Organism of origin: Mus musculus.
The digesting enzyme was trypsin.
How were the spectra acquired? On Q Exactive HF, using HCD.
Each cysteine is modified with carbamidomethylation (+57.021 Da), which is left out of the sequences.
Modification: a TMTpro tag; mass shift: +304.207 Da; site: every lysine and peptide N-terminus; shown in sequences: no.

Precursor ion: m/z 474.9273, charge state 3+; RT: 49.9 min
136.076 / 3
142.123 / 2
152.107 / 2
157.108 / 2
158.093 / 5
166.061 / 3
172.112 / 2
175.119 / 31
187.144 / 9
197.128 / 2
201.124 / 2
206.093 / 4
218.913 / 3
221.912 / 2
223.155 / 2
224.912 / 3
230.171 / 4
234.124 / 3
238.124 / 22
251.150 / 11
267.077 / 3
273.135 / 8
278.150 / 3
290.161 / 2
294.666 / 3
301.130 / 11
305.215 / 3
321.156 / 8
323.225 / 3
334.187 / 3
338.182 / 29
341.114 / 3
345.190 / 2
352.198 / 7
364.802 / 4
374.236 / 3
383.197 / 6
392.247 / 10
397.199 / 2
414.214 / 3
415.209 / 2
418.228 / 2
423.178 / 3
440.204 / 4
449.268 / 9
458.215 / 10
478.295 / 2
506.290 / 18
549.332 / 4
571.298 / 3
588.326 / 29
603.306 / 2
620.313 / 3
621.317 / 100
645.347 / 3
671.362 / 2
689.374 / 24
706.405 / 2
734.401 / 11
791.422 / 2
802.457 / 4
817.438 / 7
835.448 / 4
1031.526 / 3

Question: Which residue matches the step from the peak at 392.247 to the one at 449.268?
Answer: It works out to 57.021, which fits glycine (G) (residue mass 57.021).

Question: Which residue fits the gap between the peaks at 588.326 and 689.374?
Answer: Here the gap is 101.048, a match for threonine (T) with its residue mass of 101.048.

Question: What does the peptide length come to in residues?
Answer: 10 residues long.

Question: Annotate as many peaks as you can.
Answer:
immonium Y	136.076
y1-H2O+	157.108
y1-NH3+	158.093
y1+	175.119
int. LH-CO	223.155
y3++	238.124
int. LH	251.150
int. HY-CO	273.135
y4++	294.666
int. HY	301.130
tag ion	305.215
y2-NH3+	321.156
int. TLH-H2O	334.187
y2+	338.182
y5++	345.190
int. TLH	352.198
b1+	392.247
int. LHY	414.214
b2+	449.268
y3-NH3+	458.215
a3+	478.295
b3+	506.290
y4-NH3+	571.298
y4+	588.326
b4-H2O+	603.306
b4+	621.317
y5-H2O+	671.362
y5+	689.374
a5+	706.405
b5+	734.401
y6+	802.457
b6-H2O+	817.438
b6+	835.448
y9+	1031.526

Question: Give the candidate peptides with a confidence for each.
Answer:
1. SGGDLTLHYR - 0.99